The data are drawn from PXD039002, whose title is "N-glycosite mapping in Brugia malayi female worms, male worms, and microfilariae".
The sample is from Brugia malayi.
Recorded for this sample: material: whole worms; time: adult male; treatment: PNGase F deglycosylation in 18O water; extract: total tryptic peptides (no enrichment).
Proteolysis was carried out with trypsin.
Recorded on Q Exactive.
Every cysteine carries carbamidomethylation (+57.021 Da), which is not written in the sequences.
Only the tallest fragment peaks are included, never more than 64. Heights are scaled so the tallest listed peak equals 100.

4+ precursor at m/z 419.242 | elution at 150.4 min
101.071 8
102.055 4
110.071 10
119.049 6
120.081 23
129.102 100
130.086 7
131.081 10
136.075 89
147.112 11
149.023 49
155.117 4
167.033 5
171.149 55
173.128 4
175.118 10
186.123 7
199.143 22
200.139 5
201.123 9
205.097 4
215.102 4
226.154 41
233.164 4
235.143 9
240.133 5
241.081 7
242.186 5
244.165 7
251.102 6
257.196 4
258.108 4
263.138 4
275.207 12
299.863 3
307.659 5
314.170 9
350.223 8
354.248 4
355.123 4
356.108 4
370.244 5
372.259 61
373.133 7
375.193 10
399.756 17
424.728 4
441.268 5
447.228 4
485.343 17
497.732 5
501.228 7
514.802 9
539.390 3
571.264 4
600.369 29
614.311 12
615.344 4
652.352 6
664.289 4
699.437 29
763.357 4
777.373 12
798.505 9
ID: LKQEDYVVVDIPKK
Est. probability: 99%
Alternatives: n/a
Theoretical neutral mass: 1672.9400 Da | Share of listed intensity explained: 56% | Cleavages seen: 11 of 13 | Protein match: BMA-MEV-1 (bma-mev-1, A0A0K0JJQ0) | Residues: 175-188 | Protein's organism: Brugia malayi | Measured neutral mass: 1672.939 Da | Stretches of unproven order: L1-K2, E4-D5
Assigned peaks: [(147.112, "y1"), (275.207, "y2"), (372.259, "y3"), (485.343, "y4"), (600.369, "y5"), (699.437, "y6"), (350.223, "y6++"), (798.505, "y7"), (399.756, "y7++"), (299.863, "y8+++"), (242.186, "b2"), (370.244, "b3"), (614.311, "b5"), (307.659, "b5++"), (777.373, "b6"), (129.102, "y1-H2O"), (130.086, "y1-NH3"), (257.196, "y2-H2O"), (354.248, "y3-H2O"), (314.170, "VVD internal"), (355.123, "QED-H2O internal"), (373.133, "QED internal"), (501.228, "KQED internal"), (101.071, "immonium Q"), (102.055, "immonium E"), (136.075, "immonium Y")]